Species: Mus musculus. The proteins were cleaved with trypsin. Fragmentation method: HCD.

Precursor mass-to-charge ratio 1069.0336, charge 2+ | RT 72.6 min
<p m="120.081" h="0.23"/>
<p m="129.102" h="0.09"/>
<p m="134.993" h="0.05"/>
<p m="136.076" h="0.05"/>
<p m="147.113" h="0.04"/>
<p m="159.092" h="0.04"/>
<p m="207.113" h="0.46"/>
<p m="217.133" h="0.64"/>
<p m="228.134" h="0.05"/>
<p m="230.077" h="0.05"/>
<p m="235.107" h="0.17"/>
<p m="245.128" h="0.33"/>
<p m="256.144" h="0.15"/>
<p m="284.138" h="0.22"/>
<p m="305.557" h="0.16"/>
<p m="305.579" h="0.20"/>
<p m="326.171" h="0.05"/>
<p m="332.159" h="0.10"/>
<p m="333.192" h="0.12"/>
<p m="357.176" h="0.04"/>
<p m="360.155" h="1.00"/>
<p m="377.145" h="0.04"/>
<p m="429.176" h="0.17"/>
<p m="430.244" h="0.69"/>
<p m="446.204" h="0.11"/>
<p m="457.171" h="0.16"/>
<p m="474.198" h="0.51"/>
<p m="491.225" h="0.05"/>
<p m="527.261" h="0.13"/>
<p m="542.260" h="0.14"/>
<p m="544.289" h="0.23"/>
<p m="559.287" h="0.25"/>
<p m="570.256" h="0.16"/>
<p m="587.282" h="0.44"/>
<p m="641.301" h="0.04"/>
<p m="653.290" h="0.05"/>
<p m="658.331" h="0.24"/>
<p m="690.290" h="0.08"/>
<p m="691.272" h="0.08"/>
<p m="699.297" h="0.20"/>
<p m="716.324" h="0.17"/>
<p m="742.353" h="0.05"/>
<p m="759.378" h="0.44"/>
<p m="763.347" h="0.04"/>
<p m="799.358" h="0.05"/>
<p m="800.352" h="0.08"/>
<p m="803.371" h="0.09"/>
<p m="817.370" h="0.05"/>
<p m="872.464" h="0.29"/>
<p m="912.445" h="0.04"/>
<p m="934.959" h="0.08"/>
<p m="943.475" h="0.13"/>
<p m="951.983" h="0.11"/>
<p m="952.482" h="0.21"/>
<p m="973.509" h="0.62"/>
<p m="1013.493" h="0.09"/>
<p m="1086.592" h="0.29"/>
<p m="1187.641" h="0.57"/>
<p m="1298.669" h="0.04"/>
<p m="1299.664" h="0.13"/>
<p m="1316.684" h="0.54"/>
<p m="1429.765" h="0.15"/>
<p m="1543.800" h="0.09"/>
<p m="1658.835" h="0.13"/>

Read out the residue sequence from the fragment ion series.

With a charge of 2+, the precursor at m/z 1069.0336 amounts to 2136.053 Da as a neutral molecule.

Start at 19.018 (water plus a proton) and follow the y series from the C-terminus:
y1 147.113: +128.095 = K
y2 333.192: +186.079 = W
y3 430.244: +97.052 = P
y4 544.289: +114.045 = N
y5 658.331: +114.042 = N
y6 759.378: +101.047 = T
y7 872.464: +113.086 = L/I
y8 973.509: +101.045 = T
y9 1086.592: +113.083 = L/I
y10 1187.641: +101.049 = T
y11 1316.684: +129.043 = E
y12 1429.765: +113.081 = L/I
y13 1543.800: +114.035 = N
y14 1658.835: +115.035 = D
Last y ion to whole peptide (MH+): 478.22 = a gap, left open

From a start of one proton (1.007), the b ions read from the N-terminal end:
b2 235.107: +234.100 = a mass that would fit A + Y, or F + S, or H + P
b3 332.159: +97.052 = P

Between the cleavages of b 332.159 and y 1658.835, by the precursor mass: 147.07 = F

That gives {234.100}PFDNLETLTLTNNPWK; these steps do not settle the rest. L is written for L/I.

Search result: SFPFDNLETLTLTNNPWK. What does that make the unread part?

SF accounts for the 234.100 gap (calc. 234.100).
The whole peptide comes to 2136.053 Da, against 2136.053 measured.

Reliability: 99%
Fragment ions:
120.081	imm. F
129.102	y(1)-H2O
147.113	y(1)
159.092	imm. W
207.113	a(2)
217.133	int(FP-CO)
228.134	int(NL)
230.077	int(DN)
235.107	b(2)
245.128	int(FP)
256.144	int(PW-CO)
284.138	int(PW)
332.159	b(3)
333.192	y(2)
357.176	int(NLE)
360.155	int(PFD)
377.145	int(FDN)
430.244	y(3)
474.198	int(PFDN)
527.261	y(4)-NH3
544.289	y(4)
587.282	int(PFDNL)
641.301	y(5)-NH3
658.331	y(5)
690.290	b(6)-H2O
691.272	b(6)-NH3
716.324	int(PFDNLE)
742.353	y(6)-NH3
759.378	y(6)
803.371	b(7)-H2O
872.464	y(7)
943.475	y(16)-NH3++
951.983	y(16)++
952.482	y(16)++ isotope
973.509	y(8)
1086.592	y(9)
1187.641	y(10)
1298.669	y(11)-H2O
1299.664	y(11)-NH3
1316.684	y(11)
1429.765	y(12)
1543.800	y(13)
1658.835	y(14)